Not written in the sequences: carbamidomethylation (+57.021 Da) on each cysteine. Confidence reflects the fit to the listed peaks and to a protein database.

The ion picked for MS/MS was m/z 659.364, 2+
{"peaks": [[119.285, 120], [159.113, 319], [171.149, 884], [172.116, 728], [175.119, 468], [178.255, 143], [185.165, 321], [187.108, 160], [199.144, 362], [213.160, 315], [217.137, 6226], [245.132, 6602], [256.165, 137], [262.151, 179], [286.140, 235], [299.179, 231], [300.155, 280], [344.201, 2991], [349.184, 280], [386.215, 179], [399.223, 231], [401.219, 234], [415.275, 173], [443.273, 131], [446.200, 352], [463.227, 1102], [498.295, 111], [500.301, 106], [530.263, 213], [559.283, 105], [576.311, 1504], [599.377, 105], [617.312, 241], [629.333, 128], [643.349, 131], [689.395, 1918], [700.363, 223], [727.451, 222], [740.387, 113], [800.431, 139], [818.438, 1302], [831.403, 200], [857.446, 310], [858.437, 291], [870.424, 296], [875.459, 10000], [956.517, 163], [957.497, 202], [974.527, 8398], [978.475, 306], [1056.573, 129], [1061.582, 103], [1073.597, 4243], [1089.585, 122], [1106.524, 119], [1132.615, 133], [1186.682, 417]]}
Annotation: 175.12 [y1 +R]; 262.15 [y2 +S]; 349.18 [y3 +S]; 463.23 [y4 +N]; 576.31 [y5 +I]; 689.40 [y6 +L]; 818.44 [y7 +E]; 875.46 [y8 +G]; 974.53 [y9 +V]; 1073.60 [y10 +V]; 1186.68 [y11 +L]; 245.13 [b2 +ML]; 344.20 [b3 +V]; 443.27 [b4 +V]; 629.33 [b6 +GE]; 1056.57 [b10]; 446.20 [y4-NH3]; 559.28 [y5-NH3]; 800.43 [y7-H2O]; 857.45 [y8-H2O]; 858.44 [y8-NH3]; 956.52 [y9-H2O]; 957.50 [y9-NH3]; 217.14 [a2]; 415.28 [a4]; 171.15 [internal VV-CO]; 199.14 [internal VV]; 256.17 [internal VVG]; 286.14 [internal VGE]; 300.16 [internal GEL]; 399.22 [internal VGEL]
Candidate sequences: {"MLVVGELINSSR": "99%"}
Calculated monoisotopic mass: 1316.7122 Da
Matched intensity: 90%
Neutral mass: 1316.713 Da
Residues the ladder does not order: none
Apparently also in the isolation window: VLQFMGLEPER (2+), giving 213.16 [b2]; 700.36 [y6]; 831.40 [y7]; 978.48 [y8]; 1106.52 [y9]

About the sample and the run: The sample was obtained from Moorella thermoacetica ATCC 39073. Cleavage enzyme: trypsin. MS2 spectra: HCD, acquired on Orbitrap Fusion Lumos.